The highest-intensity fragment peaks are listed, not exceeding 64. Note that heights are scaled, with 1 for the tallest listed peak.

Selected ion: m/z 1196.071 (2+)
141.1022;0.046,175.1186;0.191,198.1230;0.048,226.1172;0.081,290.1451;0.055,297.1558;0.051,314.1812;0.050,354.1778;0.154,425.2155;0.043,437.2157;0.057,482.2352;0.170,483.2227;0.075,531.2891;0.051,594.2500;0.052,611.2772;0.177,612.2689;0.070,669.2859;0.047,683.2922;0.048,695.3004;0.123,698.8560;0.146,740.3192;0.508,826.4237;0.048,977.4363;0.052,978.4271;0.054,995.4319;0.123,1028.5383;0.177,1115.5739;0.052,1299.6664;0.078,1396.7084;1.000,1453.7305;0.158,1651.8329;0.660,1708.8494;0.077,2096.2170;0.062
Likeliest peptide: (cam)-APAGQEEPGTPPSSPLSAEQLDR, moderate
Observed mass: 2390.127 Da
Labelled peaks: 175.12: y1, 198.12: a2, 226.12: b2, 290.15: y2, 297.16: b3, 354.18: b4, 482.24: b5, 483.22: int(PAGQE), 531.29: y4, 594.25: b6-NH3, 611.28: b6, 698.86: y13++, 740.32: b7, 826.42: y16++, 977.44: b10-H2O, 978.43: b10-NH3, 995.43: b10, 1028.54: y9, 1115.57: y10, 1299.67: y12, 1396.71: y13, 1651.83: y16

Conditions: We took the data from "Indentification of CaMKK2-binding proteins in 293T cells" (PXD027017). In terms of species, the sample is from Homo sapiens. Experimental condition: strain: HEK293T; material: cells; genotype: Flag empty vector; treatment: pull-down control (Flag empty vector); extract: anti-Flag immunoprecipitate. Digested with trypsin. Fragmentation by HCD; spectra measured on Q Exactive.